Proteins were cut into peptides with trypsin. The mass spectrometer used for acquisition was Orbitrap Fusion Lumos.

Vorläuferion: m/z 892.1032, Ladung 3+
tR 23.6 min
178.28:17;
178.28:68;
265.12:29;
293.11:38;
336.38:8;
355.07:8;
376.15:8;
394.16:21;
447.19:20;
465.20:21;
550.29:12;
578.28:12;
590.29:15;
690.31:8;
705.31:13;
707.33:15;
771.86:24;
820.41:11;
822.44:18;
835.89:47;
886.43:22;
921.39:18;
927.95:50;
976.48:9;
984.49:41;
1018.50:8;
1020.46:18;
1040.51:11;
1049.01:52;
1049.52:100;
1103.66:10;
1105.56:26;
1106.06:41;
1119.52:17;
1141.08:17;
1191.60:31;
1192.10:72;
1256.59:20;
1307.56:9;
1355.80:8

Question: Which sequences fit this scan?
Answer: YETAIEIALGASAQHVVTDDEQSAR 99%

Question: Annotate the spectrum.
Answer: 265.12 [a2] | 293.11 [b2] | 376.15 [b3-H2O] | 394.16 [b3] | 447.19 [b4-H2O] | 465.20 [b4] | 550.29 [a5] | 578.28 [b5] | 590.29 [y5] | 705.31 [y6] | 707.33 [b6] | 771.86 [y14^2] | 820.41 [b7] | 835.89 [y16^2] | 886.43 [p-NH3^3] | 921.39 [y8] | 927.95 [y18^2] | 984.49 [y19^2] | 1020.46 [y9] | 1040.51 [y20-NH3^2] | 1049.01 [y20^2] | 1049.52 [y20^2 isotope] | 1105.56 [y21^2] | 1106.06 [y21^2 isotope] | 1119.52 [y10] | 1141.08 [y22^2] | 1191.60 [y23^2] | 1192.10 [y23^2 isotope] | 1256.59 [y11]

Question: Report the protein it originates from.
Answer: Chromosome partition protein Smc (smc, P51834), residues 534 to 558.

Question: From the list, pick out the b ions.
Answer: b2, b3, b4, b5, b6 and b7.